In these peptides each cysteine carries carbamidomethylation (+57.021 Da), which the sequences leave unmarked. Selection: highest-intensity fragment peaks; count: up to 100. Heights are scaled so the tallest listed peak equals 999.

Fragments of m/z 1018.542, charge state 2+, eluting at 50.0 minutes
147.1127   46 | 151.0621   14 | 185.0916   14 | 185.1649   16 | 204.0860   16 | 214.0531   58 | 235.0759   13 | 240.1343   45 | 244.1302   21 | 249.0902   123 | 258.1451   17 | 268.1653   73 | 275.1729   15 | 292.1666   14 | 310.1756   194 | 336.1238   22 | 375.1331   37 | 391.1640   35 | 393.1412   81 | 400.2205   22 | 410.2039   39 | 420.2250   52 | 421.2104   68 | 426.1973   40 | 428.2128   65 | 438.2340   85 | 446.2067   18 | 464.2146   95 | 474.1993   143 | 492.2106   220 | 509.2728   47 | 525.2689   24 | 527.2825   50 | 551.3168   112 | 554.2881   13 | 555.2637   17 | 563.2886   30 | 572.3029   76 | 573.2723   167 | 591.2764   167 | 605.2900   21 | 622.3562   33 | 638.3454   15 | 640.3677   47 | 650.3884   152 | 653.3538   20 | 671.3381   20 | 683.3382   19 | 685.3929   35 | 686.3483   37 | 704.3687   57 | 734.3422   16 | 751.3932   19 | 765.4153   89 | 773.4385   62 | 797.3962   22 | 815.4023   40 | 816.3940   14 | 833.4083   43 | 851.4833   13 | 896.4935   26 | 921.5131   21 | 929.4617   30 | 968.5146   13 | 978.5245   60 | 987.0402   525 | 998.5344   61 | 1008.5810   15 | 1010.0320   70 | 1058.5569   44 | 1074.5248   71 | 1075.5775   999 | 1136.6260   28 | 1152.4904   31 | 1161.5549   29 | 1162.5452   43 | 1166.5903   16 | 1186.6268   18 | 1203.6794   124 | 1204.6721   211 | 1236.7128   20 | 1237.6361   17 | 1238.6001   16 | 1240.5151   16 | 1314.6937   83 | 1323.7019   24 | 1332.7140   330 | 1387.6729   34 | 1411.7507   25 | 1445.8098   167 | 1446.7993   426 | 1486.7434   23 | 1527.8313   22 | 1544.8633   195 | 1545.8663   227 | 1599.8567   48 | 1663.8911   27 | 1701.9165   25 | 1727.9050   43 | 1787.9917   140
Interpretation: TM(ox)SGVVIEKPGGVDVLQYK
Posterior probability: 0.99
Modified residues: oxidation on M2
Molecular formula: C90H150N22O29S
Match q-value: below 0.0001
From protein: Probable quinone oxidoreductase (SMACR_01165, A0A8S8ZBI7)
Position in protein: 8-26
Organism: Sordaria macrospora
Neutral mass: 2035.069 Da
Order taken from the database: T1-M2, G12-V13
Peaks accounted for: 147.11 [y1], 310.18 [y2], 438.23 [y3], 551.32 [y4], 650.39 [y5], 765.42 [y6], 921.51 [y8], 978.52 [y9], 1075.58 [y10], 1203.68 [y11], 1332.71 [y12], 1445.81 [y13], 1544.86 [y14], 1787.99 [y17], 249.09 [b2], 336.12 [b3], 393.14 [b4], 492.21 [b5], 591.28 [b6], 704.37 [b7], 833.41 [b8], 1058.56 [b10], 292.17 [y2-H2O], 420.23 [y3-H2O], 421.21 [y3-NH3], 1314.69 [y12-H2O], 1527.83 [y14-NH3], 185.09 [b2-CH4SO], 375.13 [b4-H2O], 428.21 [b5-CH4SO], 474.20 [b5-H2O], 527.28 [b6-CH4SO], 573.27 [b6-H2O], 640.37 [b7-CH4SO], 686.35 [b7-H2O], 815.40 [b8-H2O], 464.21 [a5], 563.29 [a6], 1010.03 [prec-NH3 2+], 235.08 [int(M(ox)S)], 240.13 [int(EK-H2O)], 244.13 [int(SGV)], 258.15 [int(EK)], 391.16 [int(M(ox)SGV)], 426.20 [int(PGGVD)], 525.27 [int(PGGVDV)], 1545.87 [y14 isotope]

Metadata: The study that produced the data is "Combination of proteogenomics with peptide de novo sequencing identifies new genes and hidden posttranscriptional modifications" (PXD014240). Material from Sordaria macrospora was analysed. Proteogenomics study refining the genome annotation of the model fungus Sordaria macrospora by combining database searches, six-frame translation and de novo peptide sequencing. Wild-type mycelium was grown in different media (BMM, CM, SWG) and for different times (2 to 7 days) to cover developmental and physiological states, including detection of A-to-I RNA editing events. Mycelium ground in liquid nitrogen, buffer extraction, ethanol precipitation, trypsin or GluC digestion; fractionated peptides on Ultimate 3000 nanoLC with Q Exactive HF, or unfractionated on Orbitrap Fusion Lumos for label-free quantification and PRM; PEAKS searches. The sample: strain: R19027 (wild type); genotype: wild type; genome: PRJNA391581; material: mycelium; time: 7 days; medium: BMM liquid medium; method: trypsin digestion, pH 8. Proteins were subjected to digestion with trypsin.